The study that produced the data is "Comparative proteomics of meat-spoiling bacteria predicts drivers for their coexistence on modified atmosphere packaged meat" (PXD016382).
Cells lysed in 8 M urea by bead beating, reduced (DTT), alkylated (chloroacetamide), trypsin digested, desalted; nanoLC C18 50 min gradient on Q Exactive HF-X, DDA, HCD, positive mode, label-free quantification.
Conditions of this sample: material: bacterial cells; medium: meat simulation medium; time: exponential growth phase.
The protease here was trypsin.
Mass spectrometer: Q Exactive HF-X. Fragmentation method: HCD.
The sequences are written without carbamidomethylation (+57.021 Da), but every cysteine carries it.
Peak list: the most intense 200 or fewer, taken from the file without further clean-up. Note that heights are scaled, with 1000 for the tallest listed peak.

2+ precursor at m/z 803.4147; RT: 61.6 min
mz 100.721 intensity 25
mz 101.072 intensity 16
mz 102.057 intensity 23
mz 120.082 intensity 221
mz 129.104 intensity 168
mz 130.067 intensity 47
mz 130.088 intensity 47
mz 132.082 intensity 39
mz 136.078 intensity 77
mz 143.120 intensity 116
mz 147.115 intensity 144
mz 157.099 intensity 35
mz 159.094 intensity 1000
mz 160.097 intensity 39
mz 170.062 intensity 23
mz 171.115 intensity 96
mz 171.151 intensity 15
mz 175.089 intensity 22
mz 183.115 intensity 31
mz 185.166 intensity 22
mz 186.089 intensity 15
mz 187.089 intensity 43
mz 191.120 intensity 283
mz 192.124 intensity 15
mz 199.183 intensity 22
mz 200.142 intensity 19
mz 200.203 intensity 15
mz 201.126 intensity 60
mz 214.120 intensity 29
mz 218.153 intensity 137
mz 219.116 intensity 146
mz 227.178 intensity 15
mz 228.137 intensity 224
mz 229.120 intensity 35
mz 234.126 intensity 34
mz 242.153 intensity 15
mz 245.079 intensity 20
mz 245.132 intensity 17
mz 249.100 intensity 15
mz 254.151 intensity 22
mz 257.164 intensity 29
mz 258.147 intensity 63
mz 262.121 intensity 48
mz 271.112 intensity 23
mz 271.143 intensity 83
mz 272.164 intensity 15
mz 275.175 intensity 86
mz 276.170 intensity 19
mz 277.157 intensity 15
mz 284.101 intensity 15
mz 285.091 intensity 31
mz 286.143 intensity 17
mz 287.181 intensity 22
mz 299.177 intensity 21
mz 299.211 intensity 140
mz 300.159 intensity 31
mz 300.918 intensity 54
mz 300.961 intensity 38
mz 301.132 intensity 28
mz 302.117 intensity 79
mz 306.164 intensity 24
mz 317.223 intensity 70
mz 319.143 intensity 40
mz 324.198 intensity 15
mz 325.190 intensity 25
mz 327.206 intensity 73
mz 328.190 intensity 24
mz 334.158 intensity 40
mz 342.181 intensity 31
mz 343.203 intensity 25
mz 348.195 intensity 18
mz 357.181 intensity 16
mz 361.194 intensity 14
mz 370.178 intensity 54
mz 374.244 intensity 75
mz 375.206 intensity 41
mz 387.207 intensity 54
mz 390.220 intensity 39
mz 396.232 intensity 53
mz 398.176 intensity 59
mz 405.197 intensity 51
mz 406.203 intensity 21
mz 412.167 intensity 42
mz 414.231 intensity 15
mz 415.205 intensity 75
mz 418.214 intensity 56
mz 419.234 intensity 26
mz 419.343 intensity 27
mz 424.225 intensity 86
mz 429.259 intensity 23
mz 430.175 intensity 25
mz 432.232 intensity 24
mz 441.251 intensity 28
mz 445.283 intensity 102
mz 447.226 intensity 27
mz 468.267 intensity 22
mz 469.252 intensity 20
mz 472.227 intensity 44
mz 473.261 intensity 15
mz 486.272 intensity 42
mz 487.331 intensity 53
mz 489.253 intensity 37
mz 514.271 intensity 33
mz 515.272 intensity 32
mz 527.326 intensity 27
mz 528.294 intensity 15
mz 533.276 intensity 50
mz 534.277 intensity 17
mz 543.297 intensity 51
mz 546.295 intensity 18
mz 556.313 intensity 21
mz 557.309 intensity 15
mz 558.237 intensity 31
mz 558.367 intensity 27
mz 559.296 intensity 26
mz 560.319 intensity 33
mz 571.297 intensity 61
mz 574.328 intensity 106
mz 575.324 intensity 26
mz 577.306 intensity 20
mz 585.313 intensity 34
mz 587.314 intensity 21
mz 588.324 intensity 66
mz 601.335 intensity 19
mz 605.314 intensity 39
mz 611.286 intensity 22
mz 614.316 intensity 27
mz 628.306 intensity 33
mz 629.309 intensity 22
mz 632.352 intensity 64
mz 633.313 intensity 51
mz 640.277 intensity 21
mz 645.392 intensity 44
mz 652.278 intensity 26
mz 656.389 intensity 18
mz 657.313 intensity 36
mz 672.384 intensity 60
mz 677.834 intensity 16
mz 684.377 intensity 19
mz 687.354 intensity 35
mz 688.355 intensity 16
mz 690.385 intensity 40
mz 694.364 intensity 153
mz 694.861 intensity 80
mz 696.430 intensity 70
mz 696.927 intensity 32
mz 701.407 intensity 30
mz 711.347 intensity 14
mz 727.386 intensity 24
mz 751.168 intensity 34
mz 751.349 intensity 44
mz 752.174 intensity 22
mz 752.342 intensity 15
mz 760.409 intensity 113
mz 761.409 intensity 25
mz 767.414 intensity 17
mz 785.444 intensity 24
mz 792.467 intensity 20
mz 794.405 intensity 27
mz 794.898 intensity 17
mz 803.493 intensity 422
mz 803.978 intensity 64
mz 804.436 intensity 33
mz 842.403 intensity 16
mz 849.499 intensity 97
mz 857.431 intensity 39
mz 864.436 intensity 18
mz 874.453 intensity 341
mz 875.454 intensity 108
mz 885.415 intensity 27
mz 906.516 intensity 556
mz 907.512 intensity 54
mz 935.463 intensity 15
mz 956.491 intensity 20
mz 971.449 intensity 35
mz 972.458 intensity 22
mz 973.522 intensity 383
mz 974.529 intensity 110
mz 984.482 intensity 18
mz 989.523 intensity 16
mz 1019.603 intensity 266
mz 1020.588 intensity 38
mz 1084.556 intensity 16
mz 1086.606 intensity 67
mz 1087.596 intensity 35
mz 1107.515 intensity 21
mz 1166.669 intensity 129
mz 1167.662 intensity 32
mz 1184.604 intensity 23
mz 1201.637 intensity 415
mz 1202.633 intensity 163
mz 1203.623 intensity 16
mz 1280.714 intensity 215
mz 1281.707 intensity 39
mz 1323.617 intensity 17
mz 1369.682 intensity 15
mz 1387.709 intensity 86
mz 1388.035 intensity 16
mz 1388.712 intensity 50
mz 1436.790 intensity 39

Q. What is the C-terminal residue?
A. Lysine [K].

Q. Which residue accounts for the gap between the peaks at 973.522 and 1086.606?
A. The separation is 113.084, consistent with leucine or isoleucine (L/I) at residue mass 113.084.

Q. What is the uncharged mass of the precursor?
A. Taking the proton mass 1.00728 off the m/z and then multiplying by 2 gives 1604.815 Da.

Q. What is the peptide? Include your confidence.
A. AFWN[+0.9840]LVNWEQVAK
Posterior probability: 99%

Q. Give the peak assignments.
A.
147.115: y1 +K
218.153: y2 +A
317.223: y3 +V
445.283: y4 +Q
574.328: y5 +E
760.409: y6 +W
874.453: y7 +N
973.522: y8 +V
1086.606: y9 +L
1201.637: y10 +N[+0.9840]
1387.709: y11 +W
694.364: y11^2+
219.116: b2 +AF
405.197: b3 +W
633.313: b5 +N[+0.9840]L
129.104: y1-H2O
130.088: y1-NH3
200.142: y2-H2O
201.126: y2-NH3
299.211: y3-H2O
556.313: y5-H2O
857.431: y7-NH3
956.491: y8-NH3
1184.604: y10-NH3
191.120: a2
605.314: a5
794.405: precursor-H2O^2+
143.120: internal VA-CO
171.115: internal VA
214.120: internal VN
228.137: internal QV
229.120: internal N[+0.9840]L
299.177: internal QVA
301.132: internal NW
302.117: internal WN[+0.9840]
306.164: internal FW-CO
327.206: internal LVN
328.190: internal N[+0.9840]LV
334.158: internal FW
357.181: internal EQV
412.167: internal NWE-H2O
415.205: internal WN[+0.9840]L
430.175: internal NWE
514.271: internal WN[+0.9840]LV
558.237: internal NWEQ
101.072: immonium Q
102.057: immonium E
120.082: immonium F
159.094: immonium W
160.097: immonium W isotope
192.124: a2 isotope
406.203: b3 isotope
694.861: y11^2+ isotope
761.409: y6 isotope
875.454: y7 isotope
974.529: y8 isotope
1202.633: y10 isotope
1388.712: y11 isotope